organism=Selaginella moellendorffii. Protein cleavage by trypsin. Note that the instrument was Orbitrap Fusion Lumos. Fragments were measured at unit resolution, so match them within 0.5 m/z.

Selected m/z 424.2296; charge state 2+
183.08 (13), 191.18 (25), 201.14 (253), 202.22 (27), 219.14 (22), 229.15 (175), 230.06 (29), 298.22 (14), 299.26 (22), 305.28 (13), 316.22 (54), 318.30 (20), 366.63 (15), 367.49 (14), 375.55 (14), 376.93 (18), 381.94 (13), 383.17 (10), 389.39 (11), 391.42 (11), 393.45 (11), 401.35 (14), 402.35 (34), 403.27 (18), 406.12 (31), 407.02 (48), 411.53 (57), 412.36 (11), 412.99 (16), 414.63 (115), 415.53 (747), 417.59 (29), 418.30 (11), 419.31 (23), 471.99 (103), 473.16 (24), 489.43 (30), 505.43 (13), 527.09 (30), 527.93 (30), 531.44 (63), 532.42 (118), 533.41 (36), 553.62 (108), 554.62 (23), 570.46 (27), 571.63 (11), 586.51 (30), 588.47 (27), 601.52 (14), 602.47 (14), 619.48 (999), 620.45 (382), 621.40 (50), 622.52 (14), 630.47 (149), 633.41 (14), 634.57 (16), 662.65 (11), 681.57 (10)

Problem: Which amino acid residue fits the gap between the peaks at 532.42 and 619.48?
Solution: The peaks are 87.06 apart, matching serine (S) with residue mass 87.03.

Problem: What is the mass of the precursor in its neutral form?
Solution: From (m/z − 1.00728) × 2 we get 846.445 Da.

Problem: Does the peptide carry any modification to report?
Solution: Modifications to report: none.

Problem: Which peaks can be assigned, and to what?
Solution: 419.31 y4 | 532.42 y5 | 619.48 y6 | 229.15 b2 | 316.22 b3 | 630.47 b6 | 402.35 y4-NH3 | 201.14 a2 or y2-NH3 | 415.53 precursor-H2O++ | 533.41 y5 iso1 | 620.45 y6 iso1

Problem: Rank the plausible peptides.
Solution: DLSINSAK (firm)

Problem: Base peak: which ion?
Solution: The identity of the m/z 619.48 peak is y6: the last 6 residues (SINSAK), charge 1+.

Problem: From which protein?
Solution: 40S ribosomal protein S7 (SELMODRAFT_148446, D8RMQ2), residues 42 to 49.

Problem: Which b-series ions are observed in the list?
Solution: b2, b3 and b6.

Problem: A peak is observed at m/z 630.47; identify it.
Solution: m/z: 630.47 | Ion: b6 | Description: the first 6 residues (DLSINS), charge 1+